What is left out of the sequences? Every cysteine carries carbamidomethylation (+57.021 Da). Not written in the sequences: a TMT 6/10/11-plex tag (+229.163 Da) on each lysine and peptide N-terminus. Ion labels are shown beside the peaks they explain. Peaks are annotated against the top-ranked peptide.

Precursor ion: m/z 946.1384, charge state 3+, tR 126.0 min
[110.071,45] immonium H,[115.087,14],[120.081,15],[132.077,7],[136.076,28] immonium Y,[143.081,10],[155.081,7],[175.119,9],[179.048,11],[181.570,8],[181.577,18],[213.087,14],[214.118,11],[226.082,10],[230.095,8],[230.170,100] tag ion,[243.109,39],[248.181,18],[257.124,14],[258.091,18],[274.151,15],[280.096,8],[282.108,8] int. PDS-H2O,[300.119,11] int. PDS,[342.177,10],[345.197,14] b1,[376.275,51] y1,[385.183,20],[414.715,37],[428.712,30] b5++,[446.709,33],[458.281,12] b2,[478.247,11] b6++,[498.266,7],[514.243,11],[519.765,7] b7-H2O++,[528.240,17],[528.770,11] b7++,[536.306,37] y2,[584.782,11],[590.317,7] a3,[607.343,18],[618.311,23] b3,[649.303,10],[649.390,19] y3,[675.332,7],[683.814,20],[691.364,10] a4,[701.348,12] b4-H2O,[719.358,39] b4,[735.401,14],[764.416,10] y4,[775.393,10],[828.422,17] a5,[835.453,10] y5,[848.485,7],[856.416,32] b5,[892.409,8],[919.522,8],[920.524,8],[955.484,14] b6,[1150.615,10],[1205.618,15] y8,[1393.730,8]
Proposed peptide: DLCTHVTPDSYIPCLADLCK [very high]
Precursor mass error: -2.7 ppm; Cleavages seen: 13 of 19; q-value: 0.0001; Taxon: Mus musculus; Observed mass: 2835.393 Da; Residues the ladder does not order: P8-I12, P13-L15

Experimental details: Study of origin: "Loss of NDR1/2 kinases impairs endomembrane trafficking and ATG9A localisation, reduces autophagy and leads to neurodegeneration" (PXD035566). The biological material was derived from Mus musculus. Sample conditions: strain: C57BL/6J background; material: hippocampus; time: postnatal day 20; extract: total proteome (phospho-enrichment flow-through), high-pH reversed-phase fraction; tmt mix: 5 control and 5 Ndr1/2 double knockout hippocampi; fraction: high-pH fraction 4. The digestion used trypsin. Fragmentation: HCD; instrument: Orbitrap Eclipse.